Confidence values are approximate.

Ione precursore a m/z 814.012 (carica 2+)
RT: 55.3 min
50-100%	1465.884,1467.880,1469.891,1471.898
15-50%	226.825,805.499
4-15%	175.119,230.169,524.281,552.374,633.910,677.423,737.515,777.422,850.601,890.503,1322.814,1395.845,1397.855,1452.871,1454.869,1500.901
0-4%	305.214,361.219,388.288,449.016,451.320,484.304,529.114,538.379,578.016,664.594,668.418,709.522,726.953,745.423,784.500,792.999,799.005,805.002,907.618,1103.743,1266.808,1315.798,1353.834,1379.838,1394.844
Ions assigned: 175.12 = y_1 +R, 361.22 = y_3 +SV, 524.28 = y_4 +Y, 777.42 = y_7 +GPV, 890.50 = y_8 +L, 737.52 = b_1 +[TMTpro]-K[TMTpro], 850.60 = b_2 +L, 907.62 = b_3 +G, 1103.74 = b_5 +PV, 552.37 = b_5^2, 1266.81 = b_6 +Y, 633.91 = b_6^2, 1353.83 = b_7 +S, 677.42 = b_7^2, 726.95 = b_8^2 +V, 668.42 = b_7-H2O^2, 709.52 = a_1, 805.00 = parent-H2O^2, 805.50 = parent-NH3^2, 305.21 = whole tag
Candidate: [TMTpro]-K[TMTpro]LGPVYSVR 99%
Modifications: a TMTpro tag on the N-terminus and a TMTpro tag on K1 | Chemical formula: C63[13C]14H129N15[15N]4O18 | Theoretical neutral mass: 1626.0114 Da | Matched intensity: 24% | Backbone bonds with an ion: 7 of 8 | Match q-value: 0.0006 | Measured neutral mass: 1626.009 Da | Order not shown by the fragments: P4-V5

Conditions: Protein digestion was performed with trypsin. Mass spectrometer used: Orbitrap Fusion Lumos.